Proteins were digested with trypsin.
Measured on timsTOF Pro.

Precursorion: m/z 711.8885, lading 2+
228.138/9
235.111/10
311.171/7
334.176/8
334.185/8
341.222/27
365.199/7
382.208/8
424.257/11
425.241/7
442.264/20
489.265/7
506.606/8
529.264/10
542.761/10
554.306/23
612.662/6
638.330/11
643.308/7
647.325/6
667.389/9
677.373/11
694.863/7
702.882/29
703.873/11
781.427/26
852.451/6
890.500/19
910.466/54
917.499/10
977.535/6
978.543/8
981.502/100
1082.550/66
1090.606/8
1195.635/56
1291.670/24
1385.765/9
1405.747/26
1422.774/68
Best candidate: LNLTAENLFM[+15.9949]LK
Est. probability: 0.99
Other possibilities: none in contention
PTMs: oxidation on M10 | Molecular formula: C64H107N15O19S | Theoretical neutral mass: 1421.7588 Da | Backbone bonds with an ion: 7 of 11 | Neutral mass: 1421.762 Da | Order taken from the database: L1-N2, F9-K12
Labelled peaks: 554.306: y_4 | 667.389: y_5 | 781.427: y_6 | 910.466: y_7 | 981.502: y_8 | 1082.550: y_9 | 1195.635: y_10 | 228.138: b_2 | 341.222: b_3 | 442.264: b_4 | 1291.670: y_11-18 | 424.257: b_4-18 | 425.241: b_4-17 | 852.451: b_8-17 | 702.882: p-18^2